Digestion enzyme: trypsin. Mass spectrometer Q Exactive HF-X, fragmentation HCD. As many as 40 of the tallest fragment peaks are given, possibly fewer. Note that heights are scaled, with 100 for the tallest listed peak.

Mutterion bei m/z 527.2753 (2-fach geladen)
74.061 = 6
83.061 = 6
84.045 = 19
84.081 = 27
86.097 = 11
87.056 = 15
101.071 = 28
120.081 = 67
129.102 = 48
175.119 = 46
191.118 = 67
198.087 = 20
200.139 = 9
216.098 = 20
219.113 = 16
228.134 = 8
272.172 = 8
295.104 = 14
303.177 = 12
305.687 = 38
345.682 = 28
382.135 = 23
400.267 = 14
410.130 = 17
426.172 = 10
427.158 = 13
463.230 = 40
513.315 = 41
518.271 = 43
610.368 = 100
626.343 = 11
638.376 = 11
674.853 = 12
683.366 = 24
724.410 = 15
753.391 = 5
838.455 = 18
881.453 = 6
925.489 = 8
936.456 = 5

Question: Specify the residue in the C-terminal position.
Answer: R, that is, arginine.

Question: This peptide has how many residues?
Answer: Number of residues: 9.

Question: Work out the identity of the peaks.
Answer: [(84.045, "imm(Q-NH3)"), (86.097, "imm(L/I)"), (87.056, "imm(N)"), (101.071, "a1"), (175.119, "y1"), (198.087, "b2-H2O"), (216.098, "b2"), (303.177, "y2"), (305.687, "y5^2"), (426.172, "b4-H2O"), (427.158, "b4-NH3"), (513.315, "y4"), (518.271, "precursor-H2O^2"), (610.368, "y5"), (724.410, "y6"), (838.455, "y7"), (925.489, "y8")]

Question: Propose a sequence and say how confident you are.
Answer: QSNNPPLQR
Confidence in the match: very strong
Other candidates: none close